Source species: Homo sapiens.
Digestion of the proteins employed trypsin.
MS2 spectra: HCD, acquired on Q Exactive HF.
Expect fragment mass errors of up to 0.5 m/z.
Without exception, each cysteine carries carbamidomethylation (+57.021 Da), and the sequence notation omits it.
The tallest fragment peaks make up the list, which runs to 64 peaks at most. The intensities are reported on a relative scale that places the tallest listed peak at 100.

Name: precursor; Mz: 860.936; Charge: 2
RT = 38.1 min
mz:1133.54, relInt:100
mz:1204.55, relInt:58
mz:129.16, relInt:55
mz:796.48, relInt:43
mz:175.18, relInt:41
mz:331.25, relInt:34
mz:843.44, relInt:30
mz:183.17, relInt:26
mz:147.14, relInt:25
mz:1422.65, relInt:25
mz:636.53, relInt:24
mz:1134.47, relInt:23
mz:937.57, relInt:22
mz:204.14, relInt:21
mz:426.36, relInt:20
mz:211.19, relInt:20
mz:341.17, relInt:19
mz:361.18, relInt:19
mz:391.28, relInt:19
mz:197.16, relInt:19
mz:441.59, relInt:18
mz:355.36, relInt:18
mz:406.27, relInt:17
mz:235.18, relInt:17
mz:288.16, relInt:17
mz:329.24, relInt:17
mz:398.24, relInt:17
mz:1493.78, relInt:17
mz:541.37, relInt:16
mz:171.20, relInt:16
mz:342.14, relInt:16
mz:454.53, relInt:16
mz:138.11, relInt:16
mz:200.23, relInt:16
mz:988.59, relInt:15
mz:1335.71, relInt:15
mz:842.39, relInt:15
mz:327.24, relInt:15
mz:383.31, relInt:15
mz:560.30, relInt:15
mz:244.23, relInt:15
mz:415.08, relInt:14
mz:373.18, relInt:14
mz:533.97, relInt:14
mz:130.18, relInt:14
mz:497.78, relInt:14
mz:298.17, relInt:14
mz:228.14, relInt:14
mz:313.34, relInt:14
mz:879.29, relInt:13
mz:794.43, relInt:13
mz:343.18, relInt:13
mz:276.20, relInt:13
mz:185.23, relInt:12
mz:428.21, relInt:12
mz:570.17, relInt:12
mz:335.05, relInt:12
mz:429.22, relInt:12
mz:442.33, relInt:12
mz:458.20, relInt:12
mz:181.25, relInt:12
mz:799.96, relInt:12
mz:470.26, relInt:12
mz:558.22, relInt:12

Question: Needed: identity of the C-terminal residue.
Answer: R, that is, arginine.

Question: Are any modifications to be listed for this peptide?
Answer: No.

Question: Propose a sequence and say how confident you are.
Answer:
* KVASMAPVTAEGFQER (prob. 0.99)

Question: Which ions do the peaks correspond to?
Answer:
- y1, 175.18
- a2, 200.23
- b2-NH3, 211.19
- b2, 228.14
- a6, 560.30
- y5, 636.53
- y8, 937.57
- y10, 1133.54
- y10 M+1, 1134.47
- y11, 1204.55
- y12, 1335.71
- y13, 1422.65
- y14, 1493.78

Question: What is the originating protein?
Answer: Cytoplasmic 60S subunit biogenesis factor ZNF622 (ZNF622, Q969S3), residues 35 to 50.

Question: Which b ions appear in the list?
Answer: b2.